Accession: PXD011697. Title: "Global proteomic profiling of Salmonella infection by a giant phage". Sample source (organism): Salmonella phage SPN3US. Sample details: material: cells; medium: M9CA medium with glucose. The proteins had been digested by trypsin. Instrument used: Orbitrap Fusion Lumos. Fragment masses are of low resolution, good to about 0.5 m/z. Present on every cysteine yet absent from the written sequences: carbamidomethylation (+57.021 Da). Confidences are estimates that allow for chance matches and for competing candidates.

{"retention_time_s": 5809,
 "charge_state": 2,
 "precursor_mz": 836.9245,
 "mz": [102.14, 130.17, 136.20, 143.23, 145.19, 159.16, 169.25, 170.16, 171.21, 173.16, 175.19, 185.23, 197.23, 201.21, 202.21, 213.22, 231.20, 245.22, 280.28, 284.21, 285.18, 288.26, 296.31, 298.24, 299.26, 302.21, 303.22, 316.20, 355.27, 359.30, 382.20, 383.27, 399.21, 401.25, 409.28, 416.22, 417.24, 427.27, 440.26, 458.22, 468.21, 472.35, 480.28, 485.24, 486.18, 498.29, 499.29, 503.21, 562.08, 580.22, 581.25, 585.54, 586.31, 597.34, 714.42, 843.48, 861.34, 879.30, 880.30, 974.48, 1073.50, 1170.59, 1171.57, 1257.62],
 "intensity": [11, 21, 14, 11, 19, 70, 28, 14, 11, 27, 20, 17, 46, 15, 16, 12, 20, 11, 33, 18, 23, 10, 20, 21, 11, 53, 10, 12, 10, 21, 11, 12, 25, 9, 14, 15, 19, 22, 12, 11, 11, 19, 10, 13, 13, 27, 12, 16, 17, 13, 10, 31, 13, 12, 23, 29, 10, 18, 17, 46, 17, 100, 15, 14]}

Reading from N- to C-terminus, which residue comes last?
Arginine, i.e. R.

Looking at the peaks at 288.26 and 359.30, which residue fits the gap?
They sit 71.04 apart, and that matches alanine (A) (residue mass 71.04).

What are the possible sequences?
{"WDNSPVMEEILALR": 0.99}

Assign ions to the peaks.
175.19: y1
288.26: y2
359.30: y3
472.35: y4
585.54: y5
714.42: y6
843.48: y7
974.48: y8
1073.50: y9
1170.59: y10
1257.62: y11
302.21: b2
416.22: b3
503.21: b4
284.21: b2-18
399.21: b3-17
485.24: b4-18
486.18: b4-17
1171.57: y10 M+1

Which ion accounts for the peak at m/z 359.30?
For m/z 359.30, the assignment is y3: the last 3 residues (ALR), charge 1+.

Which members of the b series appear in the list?
b2, b3 and b4.

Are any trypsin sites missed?
No missed sites.